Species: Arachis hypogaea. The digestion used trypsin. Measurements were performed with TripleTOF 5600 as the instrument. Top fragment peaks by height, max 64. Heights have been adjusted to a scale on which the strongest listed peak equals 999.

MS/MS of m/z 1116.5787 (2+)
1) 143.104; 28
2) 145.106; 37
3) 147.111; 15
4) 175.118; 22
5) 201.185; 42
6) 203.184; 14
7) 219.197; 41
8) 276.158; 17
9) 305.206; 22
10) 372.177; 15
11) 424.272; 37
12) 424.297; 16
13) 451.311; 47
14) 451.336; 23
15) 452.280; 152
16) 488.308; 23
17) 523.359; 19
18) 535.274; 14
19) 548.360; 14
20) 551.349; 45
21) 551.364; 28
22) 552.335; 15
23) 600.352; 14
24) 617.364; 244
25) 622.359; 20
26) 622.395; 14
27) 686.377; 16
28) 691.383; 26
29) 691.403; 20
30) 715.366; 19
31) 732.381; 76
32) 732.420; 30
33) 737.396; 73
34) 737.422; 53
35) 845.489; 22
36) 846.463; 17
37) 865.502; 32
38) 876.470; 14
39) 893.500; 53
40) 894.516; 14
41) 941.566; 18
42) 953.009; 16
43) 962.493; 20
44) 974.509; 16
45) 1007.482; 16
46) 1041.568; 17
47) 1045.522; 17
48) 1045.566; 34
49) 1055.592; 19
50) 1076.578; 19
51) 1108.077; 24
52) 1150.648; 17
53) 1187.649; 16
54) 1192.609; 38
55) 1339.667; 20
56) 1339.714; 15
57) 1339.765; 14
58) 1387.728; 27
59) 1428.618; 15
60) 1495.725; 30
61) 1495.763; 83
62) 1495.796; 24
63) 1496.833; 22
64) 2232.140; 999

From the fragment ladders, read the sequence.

Precursor (2+) at m/z 1116.5787: neutral mass 2231.143 Da.

y-ion ladder, read starting at the C-terminus, from H2O plus a proton (19.018):
y1 175.118: +156.100 = R
y 617.364: +442.246 = an unassigned stretch
y 732.381: +115.017 = maybe D
y 974.509: +242.128 = possibly E + L/I
y 1045.566: +71.057 = A
Spacing between the final y ion and MH+: 1186.58 = an unassigned stretch

b ions in order from the N-terminus, measured from a proton (1.007):
b1 452.280: +451.273 = F with the terminal +304.21
b2 551.349: +99.069 = V
b3 622.395: +71.046 = A
b4 737.422: +115.027 = D
b6 893.500: +156.078 = possibly G + V
b8 1187.649: +294.149 = maybe F + F
b10 1387.728: +200.079 = possibly A + E

Given the precursor mass, the b ion at 1387.728 and the y ion at 974.509 break bonds that are 129.08 apart: E
Given the precursor mass, the b ion at 1387.728 and the y ion at 732.381 break bonds that are 113.05 apart: L/I

Putting the steps together: [iTRAQ8plex]-FVAD[156.078 Da][294.149 Da]AEL[115.017 Da][442.246 Da]R. This is not a full sequence. Mass does not tell L from I, so L stands for either.

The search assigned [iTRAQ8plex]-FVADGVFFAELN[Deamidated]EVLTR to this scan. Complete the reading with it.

GV weighs 156.090, for the gap of 156.078.
FF weighs 294.137, for the gap of 294.149.
N[Deamidated] weighs 115.027, for the gap of 115.017.
EVLT weighs 442.243, for the gap of 442.246.
Peptide mass: 2231.178 Da (calculated).

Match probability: 0.99
Peak annotations: 617.36 y5; 452.28 b1; 1495.76 y13; 732.38 y6; 893.50 b6; 737.42 b4; 551.35 b2; 1192.61 y10; 1045.57 y9; 865.50 a6; 1387.73 b10; 1108.08 prec-17^2; 845.49 y7; 175.12 y1; 1339.67 y11; 523.36 a2; 715.37 y6-17; 1187.65 b8; 974.51 y8; 622.40 b3